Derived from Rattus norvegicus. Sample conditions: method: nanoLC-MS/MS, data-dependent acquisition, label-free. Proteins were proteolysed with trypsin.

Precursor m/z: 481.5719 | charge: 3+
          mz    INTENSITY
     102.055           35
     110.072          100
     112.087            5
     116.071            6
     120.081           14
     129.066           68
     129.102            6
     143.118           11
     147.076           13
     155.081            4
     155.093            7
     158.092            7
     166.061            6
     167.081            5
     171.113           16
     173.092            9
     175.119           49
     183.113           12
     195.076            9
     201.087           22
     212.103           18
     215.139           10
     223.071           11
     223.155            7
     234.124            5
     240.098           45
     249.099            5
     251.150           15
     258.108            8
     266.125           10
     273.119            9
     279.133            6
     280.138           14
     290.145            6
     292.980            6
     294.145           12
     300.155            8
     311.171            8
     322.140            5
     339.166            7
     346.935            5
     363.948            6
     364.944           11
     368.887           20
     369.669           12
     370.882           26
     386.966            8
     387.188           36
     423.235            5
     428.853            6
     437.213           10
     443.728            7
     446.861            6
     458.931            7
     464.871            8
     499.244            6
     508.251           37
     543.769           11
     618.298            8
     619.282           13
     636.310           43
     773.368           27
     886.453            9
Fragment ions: {"175.119": "y1 +R", "290.145": "y2 +D", "437.213": "y3 +F", "508.251": "y4 +A", "636.310": "y5 +Q", "773.368": "y6 +H", "387.188": "y6^2", "886.453": "y7 +L", "443.728": "y7^2", "543.769": "y9^2 +AE", "258.108": "b2 +EQ", "158.092": "y1-17", "273.119": "y2-17", "618.298": "y5-18", "619.282": "y5-17", "499.244": "y8-18^2", "240.098": "b2-18", "339.166": "b3-18", "102.055": "a1", "143.118": "internal-VA-28", "171.113": "internal-VA", "173.092": "internal-AE-28", "201.087": "internal-AE", "223.155": "internal-LH-28", "251.150": "internal-LH", "266.125": "internal-HQ", "300.155": "internal-VAE", "110.072": "imm H", "112.087": "imm R-17", "120.081": "imm F"}
Peptide call: EQVAELHQAFDR
Confidence in the match: near certain
Elemental formula: C62H95N19O21
Monoisotopic mass: 1441.6950 Da
Share of listed intensity explained: 62%
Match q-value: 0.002
Protein match: Calmodulin-like 5 (Calml5, A0ABK0LHY7)
Residues: 8-19
Taxon: Rattus norvegicus
Observed mass: 1441.694 Da
Stretches of unproven order: E1-Q2, A4-E5